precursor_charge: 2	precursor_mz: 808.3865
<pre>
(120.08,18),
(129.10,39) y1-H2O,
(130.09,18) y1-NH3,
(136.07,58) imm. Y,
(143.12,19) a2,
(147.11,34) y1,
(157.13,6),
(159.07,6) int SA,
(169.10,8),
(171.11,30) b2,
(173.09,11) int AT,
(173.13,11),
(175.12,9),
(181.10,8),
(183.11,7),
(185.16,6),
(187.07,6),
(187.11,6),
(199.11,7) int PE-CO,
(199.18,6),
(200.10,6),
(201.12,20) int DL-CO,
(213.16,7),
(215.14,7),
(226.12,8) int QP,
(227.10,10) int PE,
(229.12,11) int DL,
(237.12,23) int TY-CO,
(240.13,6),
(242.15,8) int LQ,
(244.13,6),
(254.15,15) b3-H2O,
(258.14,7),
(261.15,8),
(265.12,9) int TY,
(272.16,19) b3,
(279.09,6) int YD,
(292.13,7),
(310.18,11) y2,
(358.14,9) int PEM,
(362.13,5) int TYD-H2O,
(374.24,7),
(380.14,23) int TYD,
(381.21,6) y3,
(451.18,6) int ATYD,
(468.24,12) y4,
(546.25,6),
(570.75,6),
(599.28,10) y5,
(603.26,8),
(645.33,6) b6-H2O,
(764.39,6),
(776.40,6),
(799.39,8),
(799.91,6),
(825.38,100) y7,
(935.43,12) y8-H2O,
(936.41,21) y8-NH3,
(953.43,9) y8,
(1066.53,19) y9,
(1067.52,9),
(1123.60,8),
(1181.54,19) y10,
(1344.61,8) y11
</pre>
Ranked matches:
1. VATYDLQPEMSAYK [confident, 99%]
Mods: none
Elemental formula: C72H110N16O24S
Monoisotopic mass: 1614.7600 Da
Precursor error: -0.9 ppm
Share of listed intensity explained: 75%
Residues whose order the peaks leave open: V1-A2, P8-E9

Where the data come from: Digested with trypsin. The instrument in this experiment was Q Exactive Plus; ions were fragmented by HCD.